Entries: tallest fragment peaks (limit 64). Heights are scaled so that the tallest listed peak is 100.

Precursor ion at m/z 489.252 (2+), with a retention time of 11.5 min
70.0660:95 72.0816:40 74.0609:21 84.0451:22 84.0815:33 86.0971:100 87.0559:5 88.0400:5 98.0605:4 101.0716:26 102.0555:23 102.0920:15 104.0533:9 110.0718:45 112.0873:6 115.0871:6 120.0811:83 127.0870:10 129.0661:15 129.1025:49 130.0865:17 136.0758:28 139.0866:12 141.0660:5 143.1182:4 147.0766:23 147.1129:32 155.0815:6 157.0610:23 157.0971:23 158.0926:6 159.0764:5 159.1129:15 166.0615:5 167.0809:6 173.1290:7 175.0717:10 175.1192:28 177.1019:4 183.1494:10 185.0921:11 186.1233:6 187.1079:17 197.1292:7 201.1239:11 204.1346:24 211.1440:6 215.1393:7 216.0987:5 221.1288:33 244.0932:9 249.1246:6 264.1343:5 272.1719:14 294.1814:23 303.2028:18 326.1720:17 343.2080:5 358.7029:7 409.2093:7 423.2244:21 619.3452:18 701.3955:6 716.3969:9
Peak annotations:
147.1129 y1 +K
294.1814 y2 +F
409.2093 y3 +D
619.3452 y5 +PI
716.3969 y6 +P
358.7029 y6^2
175.0717 b2 +SS
129.1025 y1-18
130.0865 y1-17
157.0610 b2-18
244.0932 b3-18
147.0766 a2
326.1720 int(PID)
423.2244 int(PPID)
70.0660 Imm-P
84.0815 Imm-K-17
86.0971 Imm-L/I
88.0400 Imm-D
120.0811 Imm-F
Call: SSSPPIDFK (confidence 0.99)
Elemental formula: C44H68N10O15
Monoisotopic mass: 976.4866 Da
Bonds covered: 6 of 8
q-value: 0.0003
Precursor neutral mass: 976.489 Da

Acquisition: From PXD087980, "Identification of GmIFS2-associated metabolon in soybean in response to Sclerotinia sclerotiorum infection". Material from Glycine max was analysed. Recorded for this sample: strain: Williams 82; material: stem; genotype: GmIFS2-YFP transgenic; treatment: Sclerotinia sclerotiorum infection; extract: anti-GFP co-immunoprecipitation. The proteins underwent trypsin digestion. The data come from Q Exactive.